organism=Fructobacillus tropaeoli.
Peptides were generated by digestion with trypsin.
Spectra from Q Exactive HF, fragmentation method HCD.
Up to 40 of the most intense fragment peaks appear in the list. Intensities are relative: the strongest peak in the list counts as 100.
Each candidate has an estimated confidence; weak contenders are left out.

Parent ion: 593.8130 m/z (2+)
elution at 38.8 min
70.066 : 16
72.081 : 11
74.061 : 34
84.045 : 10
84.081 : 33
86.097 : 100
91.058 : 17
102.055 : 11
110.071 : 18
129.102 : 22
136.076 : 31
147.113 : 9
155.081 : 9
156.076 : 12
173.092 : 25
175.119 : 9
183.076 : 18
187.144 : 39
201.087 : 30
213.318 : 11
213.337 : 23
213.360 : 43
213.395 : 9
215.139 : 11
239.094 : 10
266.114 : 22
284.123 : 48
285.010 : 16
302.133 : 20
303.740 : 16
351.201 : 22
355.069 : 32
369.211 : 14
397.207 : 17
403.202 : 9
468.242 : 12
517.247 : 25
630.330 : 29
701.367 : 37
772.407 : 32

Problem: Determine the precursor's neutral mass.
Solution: In daltons, 1185.611, from (m/z − 1.00728) × 2.

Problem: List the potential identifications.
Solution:
- EATIAAINNNR 0.99

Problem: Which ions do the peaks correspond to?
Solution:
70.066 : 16 [unassigned]
72.081 : 11 [unassigned]
74.061 : 34 [immonium T]
84.045 : 10 [immonium E-H2O]
84.081 : 33 [unassigned]
86.097 : 100 [immonium L/I]
91.058 : 17 [unassigned]
102.055 : 11 [a1]
110.071 : 18 [unassigned]
129.102 : 22 [unassigned]
136.076 : 31 [unassigned]
147.113 : 9 [unassigned]
155.081 : 9 [unassigned]
156.076 : 12 [unassigned]
173.092 : 25 [a2]
175.119 : 9 [y1]
183.076 : 18 [b2-H2O]
187.144 : 39 [int TI-CO]
201.087 : 30 [b2]
213.318 : 11 [unassigned]
213.337 : 23 [unassigned]
213.360 : 43 [unassigned]
213.395 : 9 [unassigned]
215.139 : 11 [int TI]
239.094 : 10 [unassigned]
266.114 : 22 [unassigned]
284.123 : 48 [b3-H2O]
285.010 : 16 [unassigned]
302.133 : 20 [b3]
303.740 : 16 [unassigned]
351.201 : 22 [unassigned]
355.069 : 32 [unassigned]
369.211 : 14 [unassigned]
397.207 : 17 [b4-H2O]
403.202 : 9 [y3]
468.242 : 12 [b5-H2O]
517.247 : 25 [y4]
630.330 : 29 [y5]
701.367 : 37 [y6]
772.407 : 32 [y7]

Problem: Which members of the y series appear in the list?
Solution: y1, y3, y4, y5, y6 and y7.

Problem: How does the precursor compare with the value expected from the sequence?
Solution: The calculated m/z is 593.8124, so the error is +1.1 ppm.